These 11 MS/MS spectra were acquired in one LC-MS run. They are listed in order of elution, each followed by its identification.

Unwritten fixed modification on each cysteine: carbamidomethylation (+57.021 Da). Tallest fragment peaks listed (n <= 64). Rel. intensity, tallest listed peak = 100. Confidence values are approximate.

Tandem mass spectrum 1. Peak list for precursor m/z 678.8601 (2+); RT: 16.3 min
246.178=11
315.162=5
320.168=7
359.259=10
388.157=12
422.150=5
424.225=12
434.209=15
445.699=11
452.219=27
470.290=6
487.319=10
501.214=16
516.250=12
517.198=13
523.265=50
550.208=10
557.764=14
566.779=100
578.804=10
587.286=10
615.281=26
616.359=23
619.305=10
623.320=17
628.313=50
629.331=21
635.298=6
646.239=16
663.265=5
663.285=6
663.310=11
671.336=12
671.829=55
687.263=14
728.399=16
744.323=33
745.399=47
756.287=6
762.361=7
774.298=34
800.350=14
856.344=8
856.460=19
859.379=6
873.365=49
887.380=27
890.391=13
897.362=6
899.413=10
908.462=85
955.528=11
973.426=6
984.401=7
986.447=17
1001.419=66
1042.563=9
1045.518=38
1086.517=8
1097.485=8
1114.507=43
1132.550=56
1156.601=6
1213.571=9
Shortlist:
  VTNSVQVITHMK (prob. 90%)
Backbone bonds with an ion: 6 of 11
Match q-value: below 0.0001
Measured neutral mass: 1355.706 Da
What each peak is: 516.25 y4, 629.33 y5, 856.46 y7, 955.53 y8, 1042.56 y9, 1156.60 y10, 578.80 y10^2, 315.16 b3

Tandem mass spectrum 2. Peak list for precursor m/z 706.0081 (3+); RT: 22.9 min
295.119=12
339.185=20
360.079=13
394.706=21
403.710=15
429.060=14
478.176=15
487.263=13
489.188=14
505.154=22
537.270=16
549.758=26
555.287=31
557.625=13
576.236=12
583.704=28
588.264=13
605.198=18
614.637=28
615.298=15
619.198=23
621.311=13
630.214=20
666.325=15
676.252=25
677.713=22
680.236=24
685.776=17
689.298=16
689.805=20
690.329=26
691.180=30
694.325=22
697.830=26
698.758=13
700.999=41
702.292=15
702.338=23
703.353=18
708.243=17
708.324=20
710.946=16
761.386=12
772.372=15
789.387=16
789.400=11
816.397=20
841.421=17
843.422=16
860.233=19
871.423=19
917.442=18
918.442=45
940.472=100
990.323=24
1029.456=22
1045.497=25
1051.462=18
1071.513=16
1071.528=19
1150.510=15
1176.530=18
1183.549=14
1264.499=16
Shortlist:
  RVPDSFSQQMPETSHLTR (prob. 90%)
Backbone bonds with an ion: 7 of 17
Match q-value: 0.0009
Measured neutral mass: 2115.002 Da
What each peak is: 843.42 y7, 940.47 y8, 1071.53 y9, 555.29 b5, 702.34 b6, 789.39 b7, 917.44 b8, 1045.50 b9, 1176.53 b10, 537.27 b5-18, 772.37 b7-17, 761.39 a7

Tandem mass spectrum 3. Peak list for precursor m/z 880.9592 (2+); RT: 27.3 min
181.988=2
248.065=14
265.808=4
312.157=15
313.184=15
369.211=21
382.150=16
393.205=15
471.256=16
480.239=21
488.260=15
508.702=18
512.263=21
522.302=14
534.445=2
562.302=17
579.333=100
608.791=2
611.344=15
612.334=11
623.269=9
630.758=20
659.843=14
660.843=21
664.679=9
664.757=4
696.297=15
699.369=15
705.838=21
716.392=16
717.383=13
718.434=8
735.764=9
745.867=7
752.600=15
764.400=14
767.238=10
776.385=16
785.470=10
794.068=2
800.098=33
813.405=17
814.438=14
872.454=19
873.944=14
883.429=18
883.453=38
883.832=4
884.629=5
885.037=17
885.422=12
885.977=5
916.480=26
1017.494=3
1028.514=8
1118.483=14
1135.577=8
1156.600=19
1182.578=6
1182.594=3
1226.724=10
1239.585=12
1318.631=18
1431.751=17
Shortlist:
  ISELSVSESIHGPLHR (prob. 90%)
Backbone bonds with an ion: 3 of 15
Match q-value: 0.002
Measured neutral mass: 1759.904 Da
What each peak is: 579.33 y5, 659.84 y12^2, 1431.75 y13, 1182.59 b11, 562.30 y5-17, 699.37 y6-17, 1028.51 y9-17, 312.16 b3-18, 512.26 b5-18, 872.45 prec-17^2

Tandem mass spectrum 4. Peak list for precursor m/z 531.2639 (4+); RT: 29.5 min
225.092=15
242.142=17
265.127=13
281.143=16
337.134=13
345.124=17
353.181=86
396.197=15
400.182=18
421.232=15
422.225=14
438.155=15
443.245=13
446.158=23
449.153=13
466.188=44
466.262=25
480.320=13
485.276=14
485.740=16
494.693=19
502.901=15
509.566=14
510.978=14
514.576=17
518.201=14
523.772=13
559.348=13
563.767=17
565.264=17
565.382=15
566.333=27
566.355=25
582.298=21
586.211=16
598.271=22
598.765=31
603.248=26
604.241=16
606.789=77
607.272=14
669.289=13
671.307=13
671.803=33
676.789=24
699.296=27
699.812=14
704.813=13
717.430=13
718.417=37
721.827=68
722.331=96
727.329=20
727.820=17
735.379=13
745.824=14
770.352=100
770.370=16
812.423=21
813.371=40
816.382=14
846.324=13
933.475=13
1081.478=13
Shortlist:
  QLELVPTENERPIHMCR (prob. 90%)
Backbone bonds with an ion: 7 of 16
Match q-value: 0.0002
Measured neutral mass: 2121.026 Da
What each peak is: 466.19 y3, 603.25 y4, 813.37 y6, 606.79 y9^2, 671.31 y10^2, 721.83 y11^2, 770.37 y12^2, 449.15 y3-17, 586.21 y4-17, 699.30 y5-17, 1081.48 y8-17, 598.27 y9-17^2, 353.18 b3-18, 466.26 b4-18, 727.33 int(PTENER), 722.33 y11^2+i

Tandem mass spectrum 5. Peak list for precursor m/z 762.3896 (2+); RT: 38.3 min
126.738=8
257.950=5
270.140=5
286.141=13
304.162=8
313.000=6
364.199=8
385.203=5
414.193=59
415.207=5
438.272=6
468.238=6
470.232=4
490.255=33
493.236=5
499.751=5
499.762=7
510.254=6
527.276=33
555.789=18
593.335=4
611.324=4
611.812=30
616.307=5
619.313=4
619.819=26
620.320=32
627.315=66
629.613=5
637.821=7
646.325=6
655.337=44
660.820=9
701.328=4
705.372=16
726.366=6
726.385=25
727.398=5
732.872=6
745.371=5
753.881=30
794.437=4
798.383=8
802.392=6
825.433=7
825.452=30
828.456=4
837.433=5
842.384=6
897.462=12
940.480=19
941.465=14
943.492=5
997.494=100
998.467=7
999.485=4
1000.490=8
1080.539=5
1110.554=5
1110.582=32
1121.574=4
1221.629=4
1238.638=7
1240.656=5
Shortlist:
  DVAQLGDVVHSVER (prob. 99%)
Backbone bonds with an ion: 11 of 13
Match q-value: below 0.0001
Measured neutral mass: 1522.765 Da
What each peak is: 304.16 y2, 490.26 y4, 627.32 y5, 726.39 y6, 825.45 y7, 940.48 y8, 997.49 y9, 1110.58 y10, 555.79 y10^2, 1238.64 y11, 619.82 y11^2, 655.34 y12^2, 286.14 b3, 414.19 b4, 527.28 b5, 798.38 b8, 897.46 b9, 1121.57 b11, 1221.63 y11-17, 611.32 y11-17^2, 646.33 y12-18^2, 510.25 b5-17, 753.88 prec-17^2, 385.20 int(LGDV), 620.32 y11^2+i

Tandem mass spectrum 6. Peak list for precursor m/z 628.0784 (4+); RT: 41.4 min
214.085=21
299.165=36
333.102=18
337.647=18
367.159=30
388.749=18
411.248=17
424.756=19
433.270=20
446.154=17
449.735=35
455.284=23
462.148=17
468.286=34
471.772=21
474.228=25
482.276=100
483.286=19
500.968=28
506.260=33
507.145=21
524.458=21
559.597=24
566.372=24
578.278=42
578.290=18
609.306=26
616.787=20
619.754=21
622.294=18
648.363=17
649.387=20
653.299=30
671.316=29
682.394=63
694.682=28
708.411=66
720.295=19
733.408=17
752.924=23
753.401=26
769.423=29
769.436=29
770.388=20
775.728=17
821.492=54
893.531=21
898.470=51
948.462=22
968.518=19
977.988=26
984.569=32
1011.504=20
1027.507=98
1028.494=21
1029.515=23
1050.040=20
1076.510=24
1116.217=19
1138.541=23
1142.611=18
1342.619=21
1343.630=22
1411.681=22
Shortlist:
  AINLNRPILYGEQEESTVHIGR (prob. 90%)
Backbone bonds with an ion: 9 of 21
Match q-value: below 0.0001
Measured neutral mass: 2508.284 Da
What each peak is: 482.28 y4, 769.44 y7, 898.47 y8, 449.74 y8^2, 1027.51 y9, 578.29 y10^2, 671.32 y12^2, 775.73 y20^3, 299.17 b3, 682.39 b6, 1138.54 y10-17

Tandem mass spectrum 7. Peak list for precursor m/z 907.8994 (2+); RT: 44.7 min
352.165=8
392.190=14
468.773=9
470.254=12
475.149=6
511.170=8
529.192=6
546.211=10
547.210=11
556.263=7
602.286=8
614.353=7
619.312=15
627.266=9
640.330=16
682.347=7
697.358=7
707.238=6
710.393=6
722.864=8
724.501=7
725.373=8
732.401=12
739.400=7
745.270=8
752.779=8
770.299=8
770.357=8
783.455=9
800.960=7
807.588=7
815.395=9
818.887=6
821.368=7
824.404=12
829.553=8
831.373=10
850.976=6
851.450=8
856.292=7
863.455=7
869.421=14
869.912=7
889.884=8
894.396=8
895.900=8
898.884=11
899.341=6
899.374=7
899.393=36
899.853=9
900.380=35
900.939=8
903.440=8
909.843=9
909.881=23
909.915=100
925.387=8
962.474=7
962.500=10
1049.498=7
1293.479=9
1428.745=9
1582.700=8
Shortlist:
  QSGSADCFTELNIMNK (prob. 90%)
Backbone bonds with an ion: 5 of 15
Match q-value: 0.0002
Measured neutral mass: 1813.784 Da
What each peak is: 392.19 y3, 619.31 y5, 732.40 y6, 962.50 y8, 546.21 b6, 602.29 y5-17, 1582.70 y14-17, 529.19 b6-17, 1293.48 b12-17, 898.88 prec-18^2, 899.39 prec-17^2

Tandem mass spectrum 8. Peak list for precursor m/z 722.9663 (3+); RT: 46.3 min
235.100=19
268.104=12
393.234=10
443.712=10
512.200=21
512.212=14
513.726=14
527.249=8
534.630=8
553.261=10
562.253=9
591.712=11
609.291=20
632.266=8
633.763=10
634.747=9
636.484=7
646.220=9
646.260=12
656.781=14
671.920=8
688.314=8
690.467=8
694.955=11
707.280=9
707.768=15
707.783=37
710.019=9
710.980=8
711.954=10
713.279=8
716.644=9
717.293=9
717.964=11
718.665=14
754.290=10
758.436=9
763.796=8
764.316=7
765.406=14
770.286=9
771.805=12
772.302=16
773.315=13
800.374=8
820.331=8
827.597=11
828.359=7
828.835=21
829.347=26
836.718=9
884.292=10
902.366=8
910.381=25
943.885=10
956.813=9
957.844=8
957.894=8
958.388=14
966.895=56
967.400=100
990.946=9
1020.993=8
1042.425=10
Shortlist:
  SFNYIEFHCNMDGYVDR (prob. 90%)
Backbone bonds with an ion: 7 of 16
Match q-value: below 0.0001
Measured neutral mass: 2165.877 Da
What each peak is: 609.29 y5, 633.76 y10^2, 707.28 y11^2, 771.81 y12^2, 828.36 y13^2, 966.90 y15^2, 512.21 b4, 656.78 b10^2, 957.89 y15-18^2, 958.39 y15-17^2, 713.28 b11-18^2, 717.29 prec-17^3, 553.26 int(YIEF), 772.30 y12^2+i, 967.40 y15^2+i

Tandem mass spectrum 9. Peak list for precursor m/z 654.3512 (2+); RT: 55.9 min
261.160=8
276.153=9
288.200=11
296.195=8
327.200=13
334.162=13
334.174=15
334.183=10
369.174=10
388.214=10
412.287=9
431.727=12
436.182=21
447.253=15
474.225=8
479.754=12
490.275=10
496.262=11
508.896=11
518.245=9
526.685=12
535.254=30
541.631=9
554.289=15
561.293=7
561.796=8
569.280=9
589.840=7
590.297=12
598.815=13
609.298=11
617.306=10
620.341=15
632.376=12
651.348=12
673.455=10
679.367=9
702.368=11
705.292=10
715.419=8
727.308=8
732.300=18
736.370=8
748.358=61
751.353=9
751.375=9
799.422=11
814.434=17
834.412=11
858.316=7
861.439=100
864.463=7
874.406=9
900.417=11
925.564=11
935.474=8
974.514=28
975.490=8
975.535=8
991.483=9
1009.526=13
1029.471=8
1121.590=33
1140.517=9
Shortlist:
  SVFLLNVVCEK (prob. 99%)
Backbone bonds with an ion: 7 of 10
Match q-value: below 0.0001
Measured neutral mass: 1306.688 Da
What each peak is: 276.15 y2, 436.18 y3, 535.25 y4, 748.36 y6, 861.44 y7, 974.51 y8, 1121.59 y9, 561.29 y9^2, 334.17 b3, 447.25 b4, 327.20 int(LNV), 561.80 y9^2+i

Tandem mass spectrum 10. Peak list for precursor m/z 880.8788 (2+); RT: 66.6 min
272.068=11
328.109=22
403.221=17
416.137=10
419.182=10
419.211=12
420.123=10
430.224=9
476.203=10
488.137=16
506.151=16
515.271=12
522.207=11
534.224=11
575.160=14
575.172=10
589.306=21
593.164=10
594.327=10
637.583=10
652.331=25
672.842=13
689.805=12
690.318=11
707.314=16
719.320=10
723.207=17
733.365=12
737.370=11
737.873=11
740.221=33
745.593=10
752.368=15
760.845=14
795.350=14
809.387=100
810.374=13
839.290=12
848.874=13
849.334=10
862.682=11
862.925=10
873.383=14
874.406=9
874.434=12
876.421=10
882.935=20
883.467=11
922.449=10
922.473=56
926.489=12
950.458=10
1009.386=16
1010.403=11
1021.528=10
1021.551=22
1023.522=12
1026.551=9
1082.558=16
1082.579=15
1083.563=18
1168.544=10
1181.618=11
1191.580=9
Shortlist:
  [Acetyl]-SCESSM[Oxidation]VLGYWDIR (prob. 90%)
Backbone bonds with an ion: 7 of 13
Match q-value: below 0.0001
Measured neutral mass: 1759.743 Da
What each peak is: 403.22 y3, 589.31 y4, 752.37 y5, 809.39 y6, 922.47 y7, 1021.55 y8, 506.15 b4, 740.22 b6, 839.29 b7, 1009.39 b9, 272.07 b2-18, 488.14 b4-18, 575.17 b5-18

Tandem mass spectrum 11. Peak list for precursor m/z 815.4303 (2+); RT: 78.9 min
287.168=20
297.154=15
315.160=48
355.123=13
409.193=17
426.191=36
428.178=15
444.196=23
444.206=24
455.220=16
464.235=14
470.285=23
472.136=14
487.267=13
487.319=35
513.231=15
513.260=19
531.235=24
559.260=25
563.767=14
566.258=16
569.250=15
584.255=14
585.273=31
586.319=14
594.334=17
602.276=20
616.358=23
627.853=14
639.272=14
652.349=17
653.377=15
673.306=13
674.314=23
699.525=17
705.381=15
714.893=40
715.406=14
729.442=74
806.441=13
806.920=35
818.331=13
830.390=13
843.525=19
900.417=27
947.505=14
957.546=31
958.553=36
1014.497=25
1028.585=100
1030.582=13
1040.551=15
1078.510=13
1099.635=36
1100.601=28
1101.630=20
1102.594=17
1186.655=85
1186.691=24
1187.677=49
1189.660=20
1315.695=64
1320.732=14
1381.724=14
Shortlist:
  NSIESAADLLEQIVK (prob. 99%)
Backbone bonds with an ion: 9 of 14
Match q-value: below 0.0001
Measured neutral mass: 1628.846 Da
What each peak is: 487.32 y4, 616.36 y5, 729.44 y6, 957.55 y8, 1028.59 y9, 1099.64 y10, 1186.66 y11, 1315.70 y12, 714.89 y13^2, 315.16 b3, 444.21 b4, 531.24 b5, 602.28 b6, 673.31 b7, 1014.50 b10, 297.15 b3-18, 426.19 b4-18, 513.23 b5-18, 584.26 b6-18, 287.17 a3, 806.92 prec-17^2, 958.55 y8+i

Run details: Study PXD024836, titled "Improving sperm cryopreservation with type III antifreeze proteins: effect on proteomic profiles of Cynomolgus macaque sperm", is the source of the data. Conditions of this sample: organism: Macaca fascicularis; material: sperm. Digestion was done with trypsin. The experiment used timsTOF Pro as its mass spectrometer.